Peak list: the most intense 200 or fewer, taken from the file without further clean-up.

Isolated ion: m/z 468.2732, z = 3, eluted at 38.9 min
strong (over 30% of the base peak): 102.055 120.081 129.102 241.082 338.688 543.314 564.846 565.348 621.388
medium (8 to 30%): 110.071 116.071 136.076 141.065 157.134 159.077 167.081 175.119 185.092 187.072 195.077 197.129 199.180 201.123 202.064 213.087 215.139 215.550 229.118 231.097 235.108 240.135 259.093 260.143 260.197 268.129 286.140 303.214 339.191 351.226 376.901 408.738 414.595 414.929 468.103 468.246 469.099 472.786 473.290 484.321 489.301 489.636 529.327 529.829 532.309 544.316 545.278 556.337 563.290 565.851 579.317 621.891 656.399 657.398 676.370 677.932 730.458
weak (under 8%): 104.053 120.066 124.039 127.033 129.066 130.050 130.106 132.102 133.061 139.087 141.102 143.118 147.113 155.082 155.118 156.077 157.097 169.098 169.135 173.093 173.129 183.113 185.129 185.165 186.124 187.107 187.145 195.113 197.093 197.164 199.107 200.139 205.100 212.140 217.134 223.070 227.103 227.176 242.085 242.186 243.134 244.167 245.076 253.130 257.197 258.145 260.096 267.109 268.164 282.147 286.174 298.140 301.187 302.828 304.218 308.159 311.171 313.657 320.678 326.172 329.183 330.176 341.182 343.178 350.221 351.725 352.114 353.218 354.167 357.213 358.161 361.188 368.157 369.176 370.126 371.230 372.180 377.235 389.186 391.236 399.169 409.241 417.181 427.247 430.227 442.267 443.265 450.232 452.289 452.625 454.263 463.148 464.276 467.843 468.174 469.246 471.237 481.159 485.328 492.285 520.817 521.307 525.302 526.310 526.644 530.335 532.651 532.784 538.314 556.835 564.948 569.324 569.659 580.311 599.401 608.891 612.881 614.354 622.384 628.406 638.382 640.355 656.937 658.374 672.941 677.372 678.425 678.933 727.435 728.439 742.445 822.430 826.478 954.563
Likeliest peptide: KEITALAPSTMKI
Reliability: almost certain, 99%
Modifications: none
Explained intensity: 17%
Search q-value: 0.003
Stretches of unproven order: K1-E2, T4-A5
Identified fragments:
102.055 immonium E
104.053 immonium M
132.102 y1+
240.135 b2-H2O+
242.186 y2-H2O+
258.145 b2+
260.197 y2+
330.176 y6-NH3++
338.688 y6++
339.191 y6++ isotope
353.218 b3-H2O+
371.230 b3+
391.236 y3+
454.263 b4-H2O+
492.285 y4+
525.302 b5-H2O+
543.314 b5+
544.316 b5+ isotope
579.317 y5+
628.406 a6+
638.382 b6-H2O+
656.399 b6+
657.398 b6+ isotope
676.370 y6+
677.372 y6+ isotope
727.435 b7+
728.439 b7+ isotope

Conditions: The material is from Siniperca chuatsi. The study profiles the peptidome of Chouguiyu, a traditional fermented mandarin fish, after 0, 4 and 8 days of fermentation, with three samples per time point. It aims to identify ACE inhibitory peptides, their precursor proteins, and the microbes whose proteases may form them. Recorded for this sample: material: fermented fish (Chouguiyu); treatment: spontaneous fermentation; time: 8 days fermentation; extract: peptide extract (0.01 M HCl, ethanol deproteinised). Note that the peptides were measured with no protease digestion. Measured on Q Exactive HF (HCD).